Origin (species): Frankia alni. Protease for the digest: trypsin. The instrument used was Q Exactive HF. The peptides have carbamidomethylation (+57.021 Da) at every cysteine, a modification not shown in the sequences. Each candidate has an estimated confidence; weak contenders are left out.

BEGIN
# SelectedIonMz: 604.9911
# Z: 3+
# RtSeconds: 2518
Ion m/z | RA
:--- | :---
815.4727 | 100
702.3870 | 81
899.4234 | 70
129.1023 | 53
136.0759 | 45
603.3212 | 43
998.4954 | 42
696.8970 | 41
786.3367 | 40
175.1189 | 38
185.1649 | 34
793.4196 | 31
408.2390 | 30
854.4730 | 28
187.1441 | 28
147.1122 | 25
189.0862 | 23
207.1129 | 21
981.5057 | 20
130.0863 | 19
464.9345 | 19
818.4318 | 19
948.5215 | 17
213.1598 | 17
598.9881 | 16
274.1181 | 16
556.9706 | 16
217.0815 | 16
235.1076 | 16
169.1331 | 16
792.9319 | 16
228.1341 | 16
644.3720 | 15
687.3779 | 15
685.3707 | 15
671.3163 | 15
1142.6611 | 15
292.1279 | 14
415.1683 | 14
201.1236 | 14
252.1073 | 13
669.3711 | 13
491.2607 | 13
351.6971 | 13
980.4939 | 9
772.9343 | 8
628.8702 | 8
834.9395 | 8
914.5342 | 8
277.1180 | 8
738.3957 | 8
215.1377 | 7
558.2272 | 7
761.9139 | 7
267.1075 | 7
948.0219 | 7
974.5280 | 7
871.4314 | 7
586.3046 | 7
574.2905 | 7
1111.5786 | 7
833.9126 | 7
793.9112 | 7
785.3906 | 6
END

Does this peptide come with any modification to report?
Modifications to report: none.

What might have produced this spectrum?
#1 GSFEHIDLVLVNRGEK (prob. 99%)

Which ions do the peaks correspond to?
y(1)-H2O at 129.1023 | y(1)-NH3 at 130.0863 | y(1) at 147.1122 | LV-CO internal at 185.1649 | SF-CO internal at 207.1129 | LV internal at 213.1598 | SF internal at 235.1076 | EH internal at 267.1075 | b(3)-H2O at 274.1181 | FE internal at 277.1180 | b(3) at 292.1279 | y(6)^2 at 351.6971 | y(7)^2 at 408.2390 | y(14)^3 at 556.9706 | b(5) at 558.2272 | prec-H2O^3 at 598.9881 | y(5) at 603.3212 | b(6) at 671.3163 | y(6)-NH3 at 685.3707 | y(12)^2 at 696.8970 | y(6) at 702.3870 | b(7) at 786.3367 | y(7) at 815.4727 | a(8) at 871.4314 | b(8) at 899.4234 | y(8) at 914.5342 | b(9)-H2O at 980.4939 | b(9) at 998.4954 | b(10) at 1111.5786 | y(10) at 1142.6611